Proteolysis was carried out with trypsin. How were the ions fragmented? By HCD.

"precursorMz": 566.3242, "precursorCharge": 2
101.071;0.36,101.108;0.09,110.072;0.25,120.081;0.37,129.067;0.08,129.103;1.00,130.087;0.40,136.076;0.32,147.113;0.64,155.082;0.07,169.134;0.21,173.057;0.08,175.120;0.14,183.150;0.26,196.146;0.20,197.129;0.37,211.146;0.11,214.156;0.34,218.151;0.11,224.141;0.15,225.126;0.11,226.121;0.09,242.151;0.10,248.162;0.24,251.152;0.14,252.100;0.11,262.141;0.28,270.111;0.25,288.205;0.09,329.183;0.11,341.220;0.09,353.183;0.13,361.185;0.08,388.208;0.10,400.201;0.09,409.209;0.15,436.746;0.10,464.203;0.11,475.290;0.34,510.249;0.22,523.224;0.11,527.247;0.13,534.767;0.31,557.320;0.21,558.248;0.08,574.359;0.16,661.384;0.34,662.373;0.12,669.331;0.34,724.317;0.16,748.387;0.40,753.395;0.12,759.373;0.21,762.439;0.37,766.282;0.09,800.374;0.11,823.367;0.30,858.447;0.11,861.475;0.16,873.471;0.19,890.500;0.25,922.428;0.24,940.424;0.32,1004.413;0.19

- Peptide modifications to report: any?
  No reportable modification.

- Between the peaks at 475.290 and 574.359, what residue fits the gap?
  gap=99.069; residue=valine (V); residue mass=99.068

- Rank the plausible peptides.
  QLQTSVGGLTK
Assignment confidence: 0.99

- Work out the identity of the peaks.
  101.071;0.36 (a1),101.108;0.09 (Imm-K),110.072;0.25 (n/a),120.081;0.37 (n/a),129.067;0.08 (n/a),129.103;1.00 (y1-H2O),130.087;0.40 (y1-NH3),136.076;0.32 (n/a),147.113;0.64 (y1),155.082;0.07 (n/a),169.134;0.21 (n/a),173.057;0.08 (n/a),175.120;0.14 (n/a),183.150;0.26 (n/a),196.146;0.20 (n/a),197.129;0.37 (n/a),211.146;0.11 (n/a),214.156;0.34 (a2),218.151;0.11 (n/a),224.141;0.15 (b2-H2O),225.126;0.11 (b2-NH3),226.121;0.09 (n/a),242.151;0.10 (b2),248.162;0.24 (y2),251.152;0.14 (n/a),252.100;0.11 (n/a),262.141;0.28 (n/a),270.111;0.25 (n/a),288.205;0.09 (n/a),329.183;0.11 (int GGLT),341.220;0.09 (n/a),353.183;0.13 (b3-NH3),361.185;0.08 (n/a),388.208;0.10 (n/a),400.201;0.09 (n/a),409.209;0.15 (n/a),436.746;0.10 (y9-H2O²⁺),464.203;0.11 (n/a),475.290;0.34 (y5),510.249;0.22 (n/a),523.224;0.11 (n/a),527.247;0.13 (n/a),534.767;0.31 (n/a),557.320;0.21 (parent-H2O²⁺),558.248;0.08 (n/a),574.359;0.16 (y6),661.384;0.34 (n/a),662.373;0.12 (n/a),669.331;0.34 (n/a),724.317;0.16 (n/a),748.387;0.40 (n/a),753.395;0.12 (b8-H2O),759.373;0.21 (n/a),762.439;0.37 (y8),766.282;0.09 (n/a),800.374;0.11 (n/a),823.367;0.30 (n/a),858.447;0.11 (n/a),861.475;0.16 (n/a),873.471;0.19 (y9-NH3),890.500;0.25 (y9),922.428;0.24 (n/a),940.424;0.32 (n/a),1004.413;0.19 (n/a)

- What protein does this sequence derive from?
  ATP-dependent permease MDL1, mitochondrial (MDL1, P33310), residues 283 to 293.